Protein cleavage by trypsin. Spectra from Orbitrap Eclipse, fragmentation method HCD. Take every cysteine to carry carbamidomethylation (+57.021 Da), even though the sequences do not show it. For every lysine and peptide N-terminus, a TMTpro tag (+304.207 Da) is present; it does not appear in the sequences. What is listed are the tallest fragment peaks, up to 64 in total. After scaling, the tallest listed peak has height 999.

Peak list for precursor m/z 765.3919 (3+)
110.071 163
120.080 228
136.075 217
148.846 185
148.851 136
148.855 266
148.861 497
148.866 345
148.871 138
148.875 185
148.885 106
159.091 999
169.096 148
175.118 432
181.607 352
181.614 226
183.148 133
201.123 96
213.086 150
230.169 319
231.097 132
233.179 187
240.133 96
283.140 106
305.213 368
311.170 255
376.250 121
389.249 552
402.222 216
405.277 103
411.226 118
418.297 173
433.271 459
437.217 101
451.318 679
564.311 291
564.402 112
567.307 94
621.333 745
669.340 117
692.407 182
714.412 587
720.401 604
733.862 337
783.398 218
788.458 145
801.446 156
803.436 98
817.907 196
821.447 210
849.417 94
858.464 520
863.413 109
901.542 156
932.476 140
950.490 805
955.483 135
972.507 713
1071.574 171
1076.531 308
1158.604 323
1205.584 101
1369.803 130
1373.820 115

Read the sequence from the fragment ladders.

Converting the precursor at m/z 765.3919 (3+) to neutral mass gives 2293.154 Da.

y series, C-terminal end first, starting from the mass of water plus a proton (19.018):
y1 175.118: +156.100 = R
y3 389.249: +214.131 = maybe L/I + T; order not shown
y? 714.412: +325.163 = a gap of unknown composition
y? 801.446: +87.034 = S
y? 858.464: +57.018 = G
y? 972.507: +114.043 = N
y? 1071.574: +99.067 = V
y? 1158.604: +87.030 = S
Last y ion to whole peptide (MH+): 1135.56 = a gap of unknown composition

In the b series, reading runs from the N-terminus and begins at a proton (1.007):
b1 433.271: +432.264 = Q with the terminal +304.21
b2 564.311: +131.040 = M
b3 621.333: +57.022 = G
b4 720.401: +99.068 = V
b5 821.447: +101.046 = T
b6 950.490: +129.043 = E

The complement of y 1158.604 lies 186.07 from b 950.490: W

So far the sequence reads QMGVTEWSVNGS<325.163><214.131>R, with masses in place of the unread parts.

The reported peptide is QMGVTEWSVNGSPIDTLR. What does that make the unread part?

The gap of 325.163 is PID, calculated 325.164.
The gap of 214.131 is TL, calculated 214.132.
Peptide mass: 2293.170 Da (calculated).

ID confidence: 0.99
Fragment ions:
175.118: y(1)+
389.249: y(3)+
714.412: y(6)+
801.446: y(7)+
858.464: y(8)+
972.507: y(9)+
1071.574: y(10)+
1158.604: y(11)+
433.271: b(1)+
564.311: b(2)+
621.333: b(3)+
720.401: b(4)+
821.447: b(5)+
950.490: b(6)+
955.483: y(9)-NH3+
803.436: b(5)-H2O+
932.476: b(6)-H2O+
1205.584: b(8)-H2O+
405.277: a(1)+
692.407: a(4)+
201.123: VT internal
213.086: TE-H2O internal
231.097: TE internal
159.091: imm(W)
305.213: intact tag